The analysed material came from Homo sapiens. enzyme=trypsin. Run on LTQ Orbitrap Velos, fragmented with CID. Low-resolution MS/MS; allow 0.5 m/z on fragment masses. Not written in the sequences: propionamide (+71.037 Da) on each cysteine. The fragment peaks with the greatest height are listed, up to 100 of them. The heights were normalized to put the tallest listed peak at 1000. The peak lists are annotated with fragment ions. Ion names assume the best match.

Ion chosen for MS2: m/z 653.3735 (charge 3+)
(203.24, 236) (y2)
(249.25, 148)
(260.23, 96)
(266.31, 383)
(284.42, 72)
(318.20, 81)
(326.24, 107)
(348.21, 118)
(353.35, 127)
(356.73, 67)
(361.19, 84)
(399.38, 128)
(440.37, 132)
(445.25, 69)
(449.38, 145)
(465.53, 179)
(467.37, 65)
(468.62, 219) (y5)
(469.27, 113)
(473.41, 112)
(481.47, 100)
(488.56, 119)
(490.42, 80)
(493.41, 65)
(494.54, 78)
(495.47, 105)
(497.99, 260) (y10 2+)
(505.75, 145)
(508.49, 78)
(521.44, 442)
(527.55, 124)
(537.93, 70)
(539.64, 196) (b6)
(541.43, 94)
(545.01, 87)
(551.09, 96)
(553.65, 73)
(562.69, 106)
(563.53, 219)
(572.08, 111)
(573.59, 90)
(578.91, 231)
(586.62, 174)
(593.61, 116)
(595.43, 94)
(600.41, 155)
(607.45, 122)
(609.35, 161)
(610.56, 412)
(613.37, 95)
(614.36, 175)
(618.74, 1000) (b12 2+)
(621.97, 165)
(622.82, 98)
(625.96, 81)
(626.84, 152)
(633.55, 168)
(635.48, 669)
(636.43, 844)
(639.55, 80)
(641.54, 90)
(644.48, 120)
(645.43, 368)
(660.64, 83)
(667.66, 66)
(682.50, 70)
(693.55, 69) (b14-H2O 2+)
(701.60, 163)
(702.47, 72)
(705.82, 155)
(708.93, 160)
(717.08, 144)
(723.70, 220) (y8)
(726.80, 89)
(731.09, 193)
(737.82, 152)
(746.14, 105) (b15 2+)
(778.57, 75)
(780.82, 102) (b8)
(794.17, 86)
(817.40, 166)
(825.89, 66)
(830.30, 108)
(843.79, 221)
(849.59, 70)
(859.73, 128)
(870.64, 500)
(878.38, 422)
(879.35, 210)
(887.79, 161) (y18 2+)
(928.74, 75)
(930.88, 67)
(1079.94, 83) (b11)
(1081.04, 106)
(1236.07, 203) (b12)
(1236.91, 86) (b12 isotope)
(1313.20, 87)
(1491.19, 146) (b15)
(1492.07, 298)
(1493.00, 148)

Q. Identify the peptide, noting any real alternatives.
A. {"ALAAVLLQALDRPASPPAPS": 0.99}

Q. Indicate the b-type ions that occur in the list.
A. b6, b8, b11, b12 and b15.

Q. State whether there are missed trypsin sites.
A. No.

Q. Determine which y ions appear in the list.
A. y2, y5, y8, y10 and y18.